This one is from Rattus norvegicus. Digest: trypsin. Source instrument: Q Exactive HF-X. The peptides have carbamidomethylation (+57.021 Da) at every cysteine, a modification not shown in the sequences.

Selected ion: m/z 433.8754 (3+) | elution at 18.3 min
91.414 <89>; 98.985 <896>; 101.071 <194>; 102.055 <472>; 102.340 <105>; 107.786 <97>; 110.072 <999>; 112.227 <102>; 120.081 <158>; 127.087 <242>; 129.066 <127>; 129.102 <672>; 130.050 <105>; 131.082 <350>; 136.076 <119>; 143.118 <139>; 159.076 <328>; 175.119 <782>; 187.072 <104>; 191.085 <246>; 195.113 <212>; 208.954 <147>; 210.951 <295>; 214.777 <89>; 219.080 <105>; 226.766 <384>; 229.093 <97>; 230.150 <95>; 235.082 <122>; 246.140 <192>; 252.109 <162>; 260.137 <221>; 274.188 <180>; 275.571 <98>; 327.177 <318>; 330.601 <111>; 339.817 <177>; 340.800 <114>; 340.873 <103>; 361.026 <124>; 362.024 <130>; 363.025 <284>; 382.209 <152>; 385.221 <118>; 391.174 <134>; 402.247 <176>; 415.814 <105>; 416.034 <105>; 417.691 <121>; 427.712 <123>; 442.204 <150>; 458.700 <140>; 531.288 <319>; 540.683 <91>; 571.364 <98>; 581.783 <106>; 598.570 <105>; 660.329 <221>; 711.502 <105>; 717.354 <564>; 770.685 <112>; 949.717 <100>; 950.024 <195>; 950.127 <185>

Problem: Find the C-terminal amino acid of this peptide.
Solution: R, that is, arginine.

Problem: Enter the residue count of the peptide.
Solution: Residue count: 11.

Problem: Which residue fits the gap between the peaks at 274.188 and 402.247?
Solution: Delta = 128.059; match: glutamine (Q) (residue mass 128.059).

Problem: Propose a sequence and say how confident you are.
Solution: M[+15.9949]ALNHGEEQVR
Certainty: 99%

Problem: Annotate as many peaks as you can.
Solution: y1+ at 175.119; y2+ at 274.188; y3+ at 402.247; y4+ at 531.288; y5+ at 660.329; y6+ at 717.354; y7++ at 427.712; b2+ at 219.080; y3-NH3+ at 385.221; b4-CH4SO+ at 382.209; a2+ at 191.085; imm Q at 101.071; imm E at 102.055; imm H at 110.072